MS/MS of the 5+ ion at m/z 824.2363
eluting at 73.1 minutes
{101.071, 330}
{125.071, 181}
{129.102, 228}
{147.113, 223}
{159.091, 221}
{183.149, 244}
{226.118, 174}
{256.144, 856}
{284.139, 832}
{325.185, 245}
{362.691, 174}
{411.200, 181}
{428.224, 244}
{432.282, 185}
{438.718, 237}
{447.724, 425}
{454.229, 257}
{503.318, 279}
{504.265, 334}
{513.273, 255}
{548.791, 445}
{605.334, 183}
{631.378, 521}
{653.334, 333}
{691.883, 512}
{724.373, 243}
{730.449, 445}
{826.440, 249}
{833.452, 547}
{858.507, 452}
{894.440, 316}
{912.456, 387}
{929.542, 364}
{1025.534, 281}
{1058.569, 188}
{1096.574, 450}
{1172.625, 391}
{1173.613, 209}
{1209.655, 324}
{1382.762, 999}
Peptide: KGAGNPQASTLALQSNITQC(cam)LLGQPWPLNEAQVQASVVK
Confidence: 99%
Modified residues: carbamidomethylation on C20 | Chemical formula: C179H294N52O57S | Calculated monoisotopic mass: 4116.1426 Da | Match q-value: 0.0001 | Protein: Treacle protein (TCOF1, Q13428) | Protein positions: 1279-1317 | Organism: Homo sapiens | Observed mass: 4116.145 Da | Order not shown by the fragments: K1-N5, P6-Q7, S9-T10, Q14-I17, T18-Q24, P25-W26, P27-L28, N29-E30, S36-V38
Annotated peaks:
m/z 147.113: y1
m/z 432.282: y4
m/z 503.318: y5
m/z 631.378: y6
m/z 730.449: y7
m/z 858.507: y8
m/z 929.542: y9
m/z 1172.625: y11
m/z 1382.762: y13
m/z 691.883: y13(2+)
m/z 833.452: y15(2+)
m/z 428.224: b5
m/z 653.334: b7
m/z 724.373: b8
m/z 362.691: b8(2+)
m/z 912.456: b10
m/z 1025.534: b11
m/z 513.273: b11(2+)
m/z 1096.574: b12
m/z 548.791: b12(2+)
m/z 1209.655: b13
m/z 605.334: b13(2+)
m/z 826.440: b17(2+)
m/z 129.102: y1-H2O
m/z 411.200: b5-NH3
m/z 894.440: b10-H2O
m/z 447.724: b10-H2O(2+)
m/z 504.265: b11-H2O(2+)
m/z 226.118: internal-PQ
m/z 256.144: internal-PW-CO
m/z 284.139: internal-PW
m/z 325.185: internal-PLN
m/z 454.229: internal-PLNE
m/z 101.071: immonium Q
m/z 159.091: immonium W

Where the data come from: Biological source: Homo sapiens. The sample: strain: HEK293T; material: nuclear extract pull-down; extract: mononucleosome pull-down, in-gel digest; bait: H2AK119ub1 mononucleosome and unmodified H2A mononucleosome mixed. Peptides were generated by digestion with trypsin. Instrument used: Q Exactive. Fragmentation used: HCD.